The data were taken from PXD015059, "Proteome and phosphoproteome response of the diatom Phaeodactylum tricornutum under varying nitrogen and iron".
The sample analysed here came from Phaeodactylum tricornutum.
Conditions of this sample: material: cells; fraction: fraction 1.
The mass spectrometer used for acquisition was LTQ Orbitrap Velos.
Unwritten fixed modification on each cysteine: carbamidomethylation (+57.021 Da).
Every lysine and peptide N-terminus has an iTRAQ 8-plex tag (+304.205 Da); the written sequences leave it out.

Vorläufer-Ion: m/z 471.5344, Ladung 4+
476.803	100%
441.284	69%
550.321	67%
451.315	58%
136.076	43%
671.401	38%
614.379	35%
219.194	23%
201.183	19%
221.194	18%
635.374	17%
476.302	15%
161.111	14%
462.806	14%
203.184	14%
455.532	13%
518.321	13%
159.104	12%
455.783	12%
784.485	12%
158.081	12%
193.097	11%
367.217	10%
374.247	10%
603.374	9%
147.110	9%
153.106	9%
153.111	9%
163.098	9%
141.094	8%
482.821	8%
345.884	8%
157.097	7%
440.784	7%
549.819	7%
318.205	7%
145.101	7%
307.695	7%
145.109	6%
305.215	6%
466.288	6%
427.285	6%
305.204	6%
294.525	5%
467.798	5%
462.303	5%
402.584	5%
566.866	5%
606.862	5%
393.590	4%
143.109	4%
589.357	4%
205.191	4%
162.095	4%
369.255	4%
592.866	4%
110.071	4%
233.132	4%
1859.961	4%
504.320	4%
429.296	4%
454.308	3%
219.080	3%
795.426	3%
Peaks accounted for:
mz,ion
451.315,y1
614.379,y2
307.695,y2(2+)
671.401,y3
784.485,y4
441.284,b3(2+)
476.803,b4(2+)
550.321,b5(2+)
606.862,b6(2+)
635.374,b7(2+)
467.798,b4-H2O(2+)
455.532,parent-CH4SO(4+)
219.080,int AM[Oxidation]
136.076,imm. Y
305.215,cleaved tag
455.783,parent-CH4SO(4+) 13C
Likeliest peptide: SGKAM[Oxidation]LGYK
Estimated confidence: 99%
Modified residues: oxidation on M5
Formula: C63[13C]21H143N20[15N]3O22S
Monoisotopic mass: 1882.1114 Da
Precursor error: -1.6 ppm
Matched intensity: 56%
Cleavages seen: 6 of 8
Observed mass: 1882.108 Da
Order not fixed by the main ion series: S1-K3